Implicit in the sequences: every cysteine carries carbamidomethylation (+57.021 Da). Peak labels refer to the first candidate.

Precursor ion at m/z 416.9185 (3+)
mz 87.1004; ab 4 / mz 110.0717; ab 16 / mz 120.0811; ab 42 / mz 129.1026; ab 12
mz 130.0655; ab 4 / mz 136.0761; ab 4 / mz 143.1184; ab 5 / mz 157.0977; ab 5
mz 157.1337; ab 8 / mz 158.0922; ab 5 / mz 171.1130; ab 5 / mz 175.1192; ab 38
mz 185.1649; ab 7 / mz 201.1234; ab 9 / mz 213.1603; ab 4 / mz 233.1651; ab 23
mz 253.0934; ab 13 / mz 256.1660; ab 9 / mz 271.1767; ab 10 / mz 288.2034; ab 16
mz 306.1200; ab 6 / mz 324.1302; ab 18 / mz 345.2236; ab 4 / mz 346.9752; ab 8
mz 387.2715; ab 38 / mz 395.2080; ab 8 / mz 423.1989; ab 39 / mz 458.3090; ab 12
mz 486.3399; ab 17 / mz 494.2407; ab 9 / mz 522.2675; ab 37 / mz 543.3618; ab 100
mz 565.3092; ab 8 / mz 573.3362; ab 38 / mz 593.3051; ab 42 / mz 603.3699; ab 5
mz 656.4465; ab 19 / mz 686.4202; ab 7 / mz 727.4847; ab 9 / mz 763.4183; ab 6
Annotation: Imm-H at 110.0717; int GV-CO at 129.1026; int AV-CO at 143.1184; int GV at 157.0977; y1-NH3+ at 158.0922; int AV at 171.1130; y1+ at 175.1192; int VI-CO at 185.1649; int VI at 213.1603; b2+ at 253.0934; int GVV at 256.1660; y2-NH3+ at 271.1767; y2+ at 288.2034; b3-H2O+ at 306.1200; b3+ at 324.1302; y3+ at 387.2715; b4+ at 423.1989; y4+ at 486.3399; b5+ at 522.2675; y5+ at 543.3618; a6+ at 565.3092; b6+ at 593.3051; y6+ at 656.4465; y7+ at 727.4847
Possible peptides:
1. HDAVVALGVVIR	high
Formula: C56H97N17O15
Calculated monoisotopic mass: 1247.7350 Da
Precursor error: -1.1 ppm
Bonds covered: 10 of 11
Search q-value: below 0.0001
From protein: 6,7-dimethyl-8-ribityllumazine synthase (ribE, Q0RF95)
Residues: 64-75
Species: Frankia alni
Measured neutral mass: 1247.734 Da
Order not fixed by the main ion series: H1-D2

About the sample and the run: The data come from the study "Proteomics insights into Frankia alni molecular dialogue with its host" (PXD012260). Taxonomy: Frankia alni ACN14a. Recorded for this sample: strain: ACN14a. enzyme=trypsin. The instrument used was Q Exactive.